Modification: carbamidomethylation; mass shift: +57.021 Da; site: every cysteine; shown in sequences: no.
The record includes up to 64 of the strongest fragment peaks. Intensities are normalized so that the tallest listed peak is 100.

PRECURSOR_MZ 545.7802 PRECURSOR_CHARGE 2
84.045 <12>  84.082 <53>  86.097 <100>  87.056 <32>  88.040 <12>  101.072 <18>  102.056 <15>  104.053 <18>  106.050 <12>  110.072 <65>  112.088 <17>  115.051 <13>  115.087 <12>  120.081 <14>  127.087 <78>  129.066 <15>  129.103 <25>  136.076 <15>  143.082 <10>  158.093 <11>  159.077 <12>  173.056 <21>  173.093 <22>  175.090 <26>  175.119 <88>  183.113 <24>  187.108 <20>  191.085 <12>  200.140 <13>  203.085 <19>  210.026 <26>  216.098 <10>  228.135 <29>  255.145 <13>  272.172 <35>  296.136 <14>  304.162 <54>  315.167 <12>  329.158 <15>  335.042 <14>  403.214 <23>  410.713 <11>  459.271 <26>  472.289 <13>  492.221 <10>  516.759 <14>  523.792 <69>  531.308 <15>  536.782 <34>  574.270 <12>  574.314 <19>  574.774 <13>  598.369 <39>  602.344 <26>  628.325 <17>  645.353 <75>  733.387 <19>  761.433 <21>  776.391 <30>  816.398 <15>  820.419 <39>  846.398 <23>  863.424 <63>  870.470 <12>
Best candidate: GAVSMAK(carb)MPR [0.90]
Monoisotopic mass: 1089.5423 Da
Precursor mass error: +3.2 ppm
Matched intensity: 31%
Bond coverage: 8 of 9
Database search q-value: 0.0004
Order taken from the database: G1-A2
Assignments:
* 101.072 = a2
* 104.053 = M immonium
* 112.088 = R-NH3 immonium
* 129.066 = b2
* 158.093 = y1-NH3
* 175.119 = y1
* 200.140 = a3
* 228.135 = b3
* 255.145 = y2-NH3
* 272.172 = y2
* 315.167 = b4
* 403.214 = y3
* 574.314 = y4
* 628.325 = y5-NH3
* 645.353 = y5
* 776.391 = y6
* 846.398 = y7-NH3
* 863.424 = y7

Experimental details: The sample analysed here came from Candidatus Nitrospira inopinata. The peptides come from proteins digested with trypsin. How were the spectra acquired? On Q Exactive HF, using HCD.